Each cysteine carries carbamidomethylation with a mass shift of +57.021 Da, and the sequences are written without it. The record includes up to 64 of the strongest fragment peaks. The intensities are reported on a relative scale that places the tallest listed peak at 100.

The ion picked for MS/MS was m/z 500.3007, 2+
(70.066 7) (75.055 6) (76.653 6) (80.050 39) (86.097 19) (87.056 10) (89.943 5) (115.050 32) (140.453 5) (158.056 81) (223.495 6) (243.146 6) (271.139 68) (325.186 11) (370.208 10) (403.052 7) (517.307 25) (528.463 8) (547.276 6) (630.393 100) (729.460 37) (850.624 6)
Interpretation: NKAIVLDAR
Posterior probability: 0.60
Next best: another sequence or form [0.40]
Precursor neutral mass: 998.587 Da
Explained peaks: b2 243.146; a1 87.056; immonium L/I 86.097

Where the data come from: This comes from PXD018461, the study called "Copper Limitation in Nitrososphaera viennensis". The sample under study is from Nitrososphaera viennensis EN76. Sample conditions: strain: EN76; material: cells; treatment: copper limitation (TETA chelator); time: 13 days; extract: TRIzol protein extract. Enzyme: trypsin. Instrument used: Q Exactive Plus. These are deconvoluted peaks, so an ion of higher charge, the precursor included, can appear at its 1+ m/z.